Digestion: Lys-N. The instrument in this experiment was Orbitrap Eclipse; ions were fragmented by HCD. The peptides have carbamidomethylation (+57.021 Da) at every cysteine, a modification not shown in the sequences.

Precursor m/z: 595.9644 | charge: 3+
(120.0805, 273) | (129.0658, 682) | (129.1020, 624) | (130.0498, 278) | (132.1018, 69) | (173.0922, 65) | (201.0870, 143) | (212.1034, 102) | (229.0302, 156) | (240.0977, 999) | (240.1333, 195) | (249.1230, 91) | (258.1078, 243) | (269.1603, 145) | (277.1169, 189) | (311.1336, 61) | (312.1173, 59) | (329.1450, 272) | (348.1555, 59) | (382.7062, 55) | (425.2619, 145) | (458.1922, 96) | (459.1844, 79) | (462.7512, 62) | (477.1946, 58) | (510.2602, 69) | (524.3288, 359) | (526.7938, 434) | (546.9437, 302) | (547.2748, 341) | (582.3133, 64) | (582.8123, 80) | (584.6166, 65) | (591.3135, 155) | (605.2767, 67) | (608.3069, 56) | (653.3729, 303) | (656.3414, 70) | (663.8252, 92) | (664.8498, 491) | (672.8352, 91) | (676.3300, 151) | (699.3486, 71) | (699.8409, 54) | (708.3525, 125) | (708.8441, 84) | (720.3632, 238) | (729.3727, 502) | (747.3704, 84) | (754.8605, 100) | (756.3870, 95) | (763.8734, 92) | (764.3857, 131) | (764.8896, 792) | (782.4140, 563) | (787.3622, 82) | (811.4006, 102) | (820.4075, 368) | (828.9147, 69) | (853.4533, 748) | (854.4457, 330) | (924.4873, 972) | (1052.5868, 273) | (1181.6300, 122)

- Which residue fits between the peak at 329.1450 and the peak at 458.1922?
  Taking the difference yields 129.0472, in agreement with glutamate (E), residue mass 129.0426.

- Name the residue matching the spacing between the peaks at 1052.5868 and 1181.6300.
  It works out to 129.0432, which fits glutamate (E) (residue mass 129.0426).

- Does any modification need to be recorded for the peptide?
  Yes. Modification list: acetylation on the N-terminus.

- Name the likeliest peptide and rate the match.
  [Acetyl]-SQAEFEKAAEEVRHL, 99%

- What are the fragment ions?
  F immonium: 120.08
b1: 130.05
y1: 132.10
AE-CO internal: 173.09
AE internal: 201.09
b2-H2O: 240.10
EF-CO internal: 249.12
b2: 258.11
y2: 269.16
EF internal: 277.12
b3-H2O: 311.13
b3-NH3: 312.12
b3: 329.15
AEF internal: 348.16
y6-H2O++: 382.71
y3: 425.26
b4: 458.19
y8++: 462.75
AEFE internal: 477.19
y13+++: 510.26
y4: 524.33
y9++: 526.79
y10-H2O++: 582.31
y10-H2O++ isotope: 582.81
y10++: 591.31
y5: 653.37
y11-NH3++: 656.34
y11++: 664.85
y12-H2O++: 720.36
y12++: 729.37
y13++: 764.89
y6: 782.41
y14-NH3++: 820.41
y14++: 828.91
y7: 853.45
y8: 924.49
y9: 1052.59
y10: 1181.63